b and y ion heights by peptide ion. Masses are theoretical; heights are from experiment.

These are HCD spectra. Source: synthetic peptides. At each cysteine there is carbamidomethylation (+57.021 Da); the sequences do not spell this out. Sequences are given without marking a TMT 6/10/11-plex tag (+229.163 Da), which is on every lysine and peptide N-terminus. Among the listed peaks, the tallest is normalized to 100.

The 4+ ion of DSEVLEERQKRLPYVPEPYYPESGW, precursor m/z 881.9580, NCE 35
205.0972 83 "y1"
262.1186 50 "y2"
345.1971 15 "b1"
349.1506 23 "y3"
432.2292 2 "b2"
478.1932 4 "y4"
561.2718 11 "b3"
575.2460 60 "y5"
594.3089 5 "b8(2+)"
610.3475 2 "b11(3+)"
648.0422 1 "b12(3+)"
660.3402 7 "b4"
734.7476 10 "b14(3+)"
738.3093 8 "y6"
767.7704 18 "b15(3+)"
773.4243 5 "b5"
800.1213 9 "b16(3+)"
843.1356 87 "b17(3+)"
875.4865 47 "b18(3+)"
902.4669 18 "b6"
929.8409 100 "b19(3+)"
984.1954 56 "b20(3+)"
1016.5463 3 "b21(3+)"
1031.5094 4 "b7"
1059.5604 18 "b22(3+)"
1101.6178 3 "b14(2+)"
1151.1520 5 "b15(2+)"
1264.1997 8 "b17(2+)"
1394.2577 9 "b19(2+)"
1475.7894 2 "b20(2+)"

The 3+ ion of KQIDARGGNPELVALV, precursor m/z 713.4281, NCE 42
118.0863 5 "y1"
231.1703 15 "y2"
294.2177 5 "b1(2+)"
358.2470 6 "b2(2+)"
414.7890 3 "b3(2+)"
472.3025 23 "b4(2+)"
507.8210 2 "b5(2+)"
585.8716 5 "b6(2+)"
587.4281 9 "b1"
614.3823 1 "b7(2+)"
642.8931 5 "b8(2+)"
643.4025 2 "y6"
699.9146 24 "b9(2+)"
715.4867 5 "b2"
748.4409 8 "b10(2+)"
812.9622 100 "b11(2+)"
828.5707 2 "b3"
869.5042 22 "b12(2+)"
919.0385 5 "b13(2+)"
943.5977 27 "b4"
954.5570 1 "b14(2+)"

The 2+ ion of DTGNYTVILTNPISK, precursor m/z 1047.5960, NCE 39
345.1971 35 "b1"
376.2757 46 "y1"
446.2448 11 "b2"
463.3078 56 "y2"
617.3092 45 "b4"
673.4446 100 "y4"
780.3726 39 "b5"
787.4875 18 "y5"
881.4202 59 "b6"
888.5352 17 "y6"
980.4886 81 "b7"
1001.6193 27 "y7"
1093.5728 44 "b8"
1114.7034 23 "y8"
1206.6567 26 "b9"
1314.8195 12 "y10"
1421.7474 16 "b11"

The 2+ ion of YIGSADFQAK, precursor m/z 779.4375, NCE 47
376.2757 30 "y1"
393.2336 100 "b1"
447.3128 21 "y2"
506.3176 20 "b2"
563.3391 16 "b3"
575.3714 6 "y3"
650.3711 13 "b4"
721.4082 4 "b5"
722.4398 7 "y4"
836.4351 23 "b6"
983.5035 2 "b7"
1052.5574 2 "y8"
1111.5621 1 "b8"

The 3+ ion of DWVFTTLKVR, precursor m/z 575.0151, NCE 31
175.1190 76 "y1"
274.1874 6 "y2"
316.2263 6 "y3(2+)"
345.1971 41 "b1"
372.7683 11 "y4(2+)"
423.2921 8 "y5(2+)"
473.8160 9 "y6(2+)"
531.2765 21 "b2"
547.3502 18 "y7(2+)"
596.8844 18 "y8(2+)"
630.3448 67 "b3"
631.4453 6 "y3"
689.9241 89 "y9(2+)"
725.4290 80 "b8(2+)"
744.5293 9 "y4"
774.9631 100 "b9(2+)"
777.4133 32 "b4"
845.5770 11 "y5"
878.4610 14 "b5"
946.6247 14 "y6"
979.5087 8 "b6"
1093.6931 14 "y7"

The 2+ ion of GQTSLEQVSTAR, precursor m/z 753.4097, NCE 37
175.1190 88 "y1"
246.1561 17 "y2"
287.1917 36 "b1"
347.2037 10 "y3"
415.2502 41 "b2"
434.2358 22 "y4"
516.2979 31 "b3"
533.3042 15 "y5"
603.3300 61 "b4"
661.3628 55 "y6"
716.4140 71 "b5"
790.4053 20 "y7"
845.4566 100 "b6"
903.4894 17 "y8"
973.5152 87 "b7"
990.5214 37 "y9"
1072.5836 33 "b8"
1091.5691 35 "y10"
1159.6156 15 "b9"
1219.6277 16 "y11"
1260.6633 6 "b10"

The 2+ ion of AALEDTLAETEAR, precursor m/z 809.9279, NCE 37
175.1190 62 "y1"
246.1561 100 "y2"
301.2073 73 "b1"
372.2444 70 "b2"
375.1987 8 "y3"
476.2463 45 "y4"
485.3285 36 "b3"
605.2889 9 "y5"
614.3711 33 "b4"
676.3260 15 "y6"
729.3980 86 "b5"
789.4101 15 "y7"
830.4457 63 "b6"
890.4578 99 "y8"
943.5298 38 "b7"
1005.4847 28 "y9"
1014.5669 30 "b8"
1134.5273 27 "y10"
1143.6095 23 "b9"
1244.6571 7 "b10"
1247.6113 23 "y11"
1318.6486 35 "y12"
1373.6997 9 "b11"

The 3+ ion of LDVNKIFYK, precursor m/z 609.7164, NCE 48
343.2543 28 "b1"
376.2757 42 "y1"
458.2812 100 "b2"
514.8289 21 "b5(2+)"
539.3391 31 "y2"
557.3496 22 "b3"
571.3709 15 "b6(2+)"
578.8784 2 "y5(2+)"
635.8998 2 "y6(2+)"
644.9051 4 "b7(2+)"
671.3926 20 "b4"
685.4340 5 "y7(2+)"
686.4075 39 "y3"
742.9475 2 "y8(2+)"
799.4915 20 "y4"
1028.6505 1 "b5"

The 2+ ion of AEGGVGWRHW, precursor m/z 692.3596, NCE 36
301.2073 32 "b1"
342.1561 54 "y2"
430.2499 38 "b2"
521.7852 100 "b8(2+)"
544.2928 38 "b4"
590.3146 29 "b9(2+)"
643.3613 46 "b5"
684.3365 33 "y4"
700.3827 58 "b6"
741.3580 17 "y5"
886.4620 34 "b7"
897.4478 15 "y7"
954.4693 50 "y8"
1042.5631 16 "b8"
1083.5118 30 "y9"

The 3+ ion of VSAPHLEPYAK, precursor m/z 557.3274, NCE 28
305.6917 2 "y3(2+)"
354.2181 24 "y4(2+)"
361.2133 68 "b5(2+)"
376.2757 6 "y1"
417.7554 33 "b6(2+)"
447.3128 11 "y2"
482.2767 100 "b7(2+)"
487.3078 12 "b3"
530.8030 5 "b8(2+)"
584.3605 8 "b4"
610.3762 8 "y3"
612.3347 2 "b9(2+)"
647.8533 2 "b10(2+)"
707.4290 75 "y4"
721.4194 9 "b5"
834.5035 3 "b6"
836.4716 15 "y5"
949.5556 5 "y6"
963.5461 7 "b7"